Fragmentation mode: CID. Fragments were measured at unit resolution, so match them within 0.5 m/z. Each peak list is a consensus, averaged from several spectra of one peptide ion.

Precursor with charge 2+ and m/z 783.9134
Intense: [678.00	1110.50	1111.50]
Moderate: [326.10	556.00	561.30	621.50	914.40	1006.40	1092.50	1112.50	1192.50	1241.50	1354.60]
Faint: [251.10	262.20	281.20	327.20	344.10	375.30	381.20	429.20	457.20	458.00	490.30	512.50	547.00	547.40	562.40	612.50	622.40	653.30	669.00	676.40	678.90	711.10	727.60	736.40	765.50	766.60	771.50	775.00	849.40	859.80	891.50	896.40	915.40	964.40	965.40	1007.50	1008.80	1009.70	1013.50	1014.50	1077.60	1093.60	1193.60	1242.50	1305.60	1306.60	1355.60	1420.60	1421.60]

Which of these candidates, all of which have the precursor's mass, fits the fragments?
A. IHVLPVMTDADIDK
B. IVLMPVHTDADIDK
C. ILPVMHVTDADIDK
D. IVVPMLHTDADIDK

Choice B (IVLMPVHTDADIDK). b and y ions that find a matching peak: 16 for A, 25 for B, 16 for C and 18 for D.

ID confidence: confident
Peak annotations:
m/z 326.10: b3
m/z 375.30: y3
m/z 429.20: a4
m/z 457.20: b4
m/z 556.00: y10(2+)
m/z 561.30: y5
m/z 562.40: y5+i
m/z 621.50: y11(2+)
m/z 653.30: b6
m/z 676.40: y6
m/z 678.00: y12(2+)
m/z 775.00: precursor-18(2+)
m/z 914.40: y8
m/z 915.40: y8+i
m/z 1006.40: b9
m/z 1007.50: b9+i
m/z 1013.50: y9
m/z 1014.50: y9+i
m/z 1092.50: y10-18
m/z 1093.60: y10-18+i
m/z 1110.50: y10
m/z 1111.50: y10+i
m/z 1192.50: b11
m/z 1193.60: b11+i
m/z 1241.50: y11
m/z 1242.50: y11+i
m/z 1305.60: b12
m/z 1306.60: b12+i
m/z 1354.60: y12
m/z 1355.60: y12+i
m/z 1420.60: b13
m/z 1421.60: b13+i